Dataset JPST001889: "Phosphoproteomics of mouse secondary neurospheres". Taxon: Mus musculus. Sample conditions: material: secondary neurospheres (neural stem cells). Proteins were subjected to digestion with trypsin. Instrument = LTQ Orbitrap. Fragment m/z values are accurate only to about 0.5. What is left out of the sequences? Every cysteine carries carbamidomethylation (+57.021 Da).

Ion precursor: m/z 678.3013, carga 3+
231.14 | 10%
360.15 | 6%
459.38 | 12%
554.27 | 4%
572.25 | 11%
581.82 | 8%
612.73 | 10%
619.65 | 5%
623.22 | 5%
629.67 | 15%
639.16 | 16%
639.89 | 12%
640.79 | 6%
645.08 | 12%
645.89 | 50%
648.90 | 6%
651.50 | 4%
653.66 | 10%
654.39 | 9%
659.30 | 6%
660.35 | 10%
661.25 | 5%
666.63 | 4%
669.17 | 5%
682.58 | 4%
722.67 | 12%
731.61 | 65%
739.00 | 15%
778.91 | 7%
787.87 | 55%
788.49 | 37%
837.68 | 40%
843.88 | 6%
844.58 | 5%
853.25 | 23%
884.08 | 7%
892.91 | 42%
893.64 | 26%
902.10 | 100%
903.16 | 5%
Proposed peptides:
1. TEEVLSPDGS[+79.9663]PSKS[+79.9663]PSKK	50%
2. TEEVLSPDGS[+79.9663]PSKSPS[+79.9663]KK	10%
3. TEEVLSPDGSPSKS[+79.9663]PS[+79.9663]KK	10%
4. TEEVLSPDGSPS[+79.9663]KS[+79.9663]PSKK	10%
5. another sequence or form	20%
Observed mass: 2031.882 Da
Peaks accounted for under the best match:
231.14 → b2
360.15 → b3
459.38 → y4 or b4
554.27 → b5-H2O
572.25 → b5
581.82 → y10++
629.67 → b17+++
645.89 → parent-H3PO4+++
659.30 → b6
682.58 → y13-H3PO4++
731.61 → y13++
739.00 → b14-H3PO4++ or y14-H3PO4++
787.87 → y14++ or b14++
837.68 → y15++
853.25 → y16-H3PO4++
902.10 → y16++